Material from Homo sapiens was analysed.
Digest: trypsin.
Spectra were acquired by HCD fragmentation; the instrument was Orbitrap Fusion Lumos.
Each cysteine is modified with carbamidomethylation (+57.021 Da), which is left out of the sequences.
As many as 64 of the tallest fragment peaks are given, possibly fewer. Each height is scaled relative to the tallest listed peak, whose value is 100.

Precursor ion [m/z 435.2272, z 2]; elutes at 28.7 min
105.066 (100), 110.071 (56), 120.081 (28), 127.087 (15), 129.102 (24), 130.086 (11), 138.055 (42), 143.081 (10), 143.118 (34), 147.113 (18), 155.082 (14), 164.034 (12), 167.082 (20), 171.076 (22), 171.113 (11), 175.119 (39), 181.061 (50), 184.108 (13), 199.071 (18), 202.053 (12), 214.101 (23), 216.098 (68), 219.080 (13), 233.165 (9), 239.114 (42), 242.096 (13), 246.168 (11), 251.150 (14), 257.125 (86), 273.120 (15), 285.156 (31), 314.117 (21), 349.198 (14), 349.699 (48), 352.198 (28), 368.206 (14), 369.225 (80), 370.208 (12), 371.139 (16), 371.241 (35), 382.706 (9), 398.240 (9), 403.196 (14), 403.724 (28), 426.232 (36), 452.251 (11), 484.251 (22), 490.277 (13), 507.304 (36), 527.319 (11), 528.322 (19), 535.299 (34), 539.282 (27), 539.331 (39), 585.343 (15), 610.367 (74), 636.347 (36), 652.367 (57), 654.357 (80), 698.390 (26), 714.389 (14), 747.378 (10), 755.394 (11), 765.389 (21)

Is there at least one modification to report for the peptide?
No reportable modification.

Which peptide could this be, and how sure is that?
SQDGLPPR
ID confidence: 95%

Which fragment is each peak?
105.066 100 unassigned
110.071 56 unassigned
120.081 28 unassigned
127.087 15 unassigned
129.102 24 unassigned
130.086 11 unassigned
138.055 42 unassigned
143.081 10 unassigned
143.118 34 unassigned
147.113 18 unassigned
155.082 14 unassigned
164.034 12 unassigned
167.082 20 unassigned
171.076 22 unassigned
171.113 11 unassigned
175.119 39 y1
181.061 50 unassigned
184.108 13 unassigned
199.071 18 b2-NH3
202.053 12 unassigned
214.101 23 unassigned
216.098 68 b2
219.080 13 unassigned
233.165 9 unassigned
239.114 42 unassigned
242.096 13 unassigned
246.168 11 unassigned
251.150 14 unassigned
257.125 86 unassigned
273.120 15 unassigned
285.156 31 unassigned
314.117 21 unassigned
349.198 14 unassigned
349.699 48 unassigned
352.198 28 y3-NH3
368.206 14 unassigned
369.225 80 y3
370.208 12 unassigned
371.139 16 unassigned
371.241 35 unassigned
382.706 9 y7-H2O^2
398.240 9 unassigned
403.196 14 unassigned
403.724 28 unassigned
426.232 36 unassigned
452.251 11 unassigned
484.251 22 unassigned
490.277 13 unassigned
507.304 36 unassigned
527.319 11 unassigned
528.322 19 unassigned
535.299 34 unassigned
539.282 27 unassigned
539.331 39 y5
585.343 15 unassigned
610.367 74 unassigned
636.347 36 y6-H2O
652.367 57 unassigned
654.357 80 y6
698.390 26 unassigned
714.389 14 unassigned
747.378 10 unassigned
755.394 11 unassigned
765.389 21 y7-NH3

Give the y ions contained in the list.
y1, y3, y5 and y6.

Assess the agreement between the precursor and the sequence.
Error -0.5 ppm vs. calculated m/z 435.2274.

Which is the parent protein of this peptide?
Acyl-coenzyme A thioesterase 9, mitochondrial (ACOT9, Q9Y305), residues 74 to 81.